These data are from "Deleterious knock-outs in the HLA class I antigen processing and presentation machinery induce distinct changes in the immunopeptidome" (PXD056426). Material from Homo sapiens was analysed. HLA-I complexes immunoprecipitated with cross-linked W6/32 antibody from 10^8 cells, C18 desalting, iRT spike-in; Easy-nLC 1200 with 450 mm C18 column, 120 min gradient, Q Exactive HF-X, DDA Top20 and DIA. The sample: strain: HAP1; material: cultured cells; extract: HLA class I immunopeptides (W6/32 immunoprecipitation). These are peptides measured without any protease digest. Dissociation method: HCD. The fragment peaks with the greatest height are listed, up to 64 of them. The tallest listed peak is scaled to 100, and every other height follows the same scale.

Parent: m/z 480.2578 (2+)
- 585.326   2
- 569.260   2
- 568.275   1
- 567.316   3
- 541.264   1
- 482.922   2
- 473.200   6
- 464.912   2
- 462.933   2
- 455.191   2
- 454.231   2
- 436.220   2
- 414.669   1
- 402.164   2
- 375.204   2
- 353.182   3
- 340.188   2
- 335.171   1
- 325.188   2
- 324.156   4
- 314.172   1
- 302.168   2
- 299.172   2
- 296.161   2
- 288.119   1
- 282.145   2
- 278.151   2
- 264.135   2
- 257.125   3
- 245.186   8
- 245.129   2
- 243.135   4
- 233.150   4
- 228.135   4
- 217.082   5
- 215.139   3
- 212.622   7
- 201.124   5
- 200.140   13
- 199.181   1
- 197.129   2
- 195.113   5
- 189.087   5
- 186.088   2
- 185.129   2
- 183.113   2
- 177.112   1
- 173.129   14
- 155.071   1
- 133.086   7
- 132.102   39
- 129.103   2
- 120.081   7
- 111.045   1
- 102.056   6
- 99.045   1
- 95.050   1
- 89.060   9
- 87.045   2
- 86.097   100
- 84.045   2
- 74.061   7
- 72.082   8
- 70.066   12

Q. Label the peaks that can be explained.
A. 132.102 (y1 +L), 245.186 (y2 +L), 217.082 (b2 +SE), 288.119 (b3 +A), 402.164 (b4 +N), 473.200 (b5 +A), 455.191 (b5-H2O), 568.275 (b6-H2O), 569.260 (b6-NH3), 189.087 (a2), 185.129 (int AL), 186.088 (int AN), 215.139 (int LE-CO), 243.135 (int LE), 257.125 (int ANA), 296.161 (int ALE-H2O), 299.172 (int NAL), 314.172 (int ALE), 84.045 (immonium E-H2O), 86.097 (immonium L/I), 102.056 (immonium E)

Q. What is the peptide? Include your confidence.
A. SEANALELL
Certainty: 99%

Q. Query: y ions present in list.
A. y1 and y2.